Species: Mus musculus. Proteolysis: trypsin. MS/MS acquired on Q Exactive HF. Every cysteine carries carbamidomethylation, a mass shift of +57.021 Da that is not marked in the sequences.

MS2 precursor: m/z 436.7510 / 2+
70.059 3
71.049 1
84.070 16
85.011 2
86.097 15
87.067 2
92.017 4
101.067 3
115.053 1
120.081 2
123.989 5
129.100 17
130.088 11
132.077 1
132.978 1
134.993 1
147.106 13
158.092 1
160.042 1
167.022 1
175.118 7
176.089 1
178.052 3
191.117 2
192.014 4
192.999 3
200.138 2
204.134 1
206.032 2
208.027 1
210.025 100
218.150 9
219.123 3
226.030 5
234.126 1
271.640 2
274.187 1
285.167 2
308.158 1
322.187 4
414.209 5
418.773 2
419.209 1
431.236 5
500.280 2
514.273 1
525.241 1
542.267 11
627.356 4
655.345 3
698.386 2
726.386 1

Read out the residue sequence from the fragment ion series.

Precursor (2+) at m/z 436.7510: neutral mass 871.487 Da.

Series: b; read from: N-terminus; start: a proton (1.007):
b2 285.167: +284.160 = a mass that would fit Q + R
b3 414.209: +129.042 = E
b4 542.267: +128.058 = Q
b5 655.345: +113.078 = L/I
b6 726.386: +71.041 = A
From the final b ion to the full peptide (MH+, water subtracted): 128.10 = K

Putting the steps together: <gap 284.160>EQLAK. This is not a full sequence. Each L may be isoleucine.

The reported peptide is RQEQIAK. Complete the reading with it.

Gap 284.160 -> RQ (284.160)
Whole peptide: calculated 871.488 Da, measured 871.487.

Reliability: secure, 98%
Ion assignments:
m/z 86.097: imm(L/I)
m/z 542.267: b4
m/z 130.088: y1-NH3
m/z 218.150: y2
m/z 414.209: b3
m/z 627.356: a5
m/z 655.345: b5
m/z 200.138: y2-H2O
m/z 285.167: b2
m/z 698.386: y6-H2O
m/z 271.640: b4²⁺
m/z 514.273: a4
m/z 525.241: b4-NH3
m/z 726.386: b6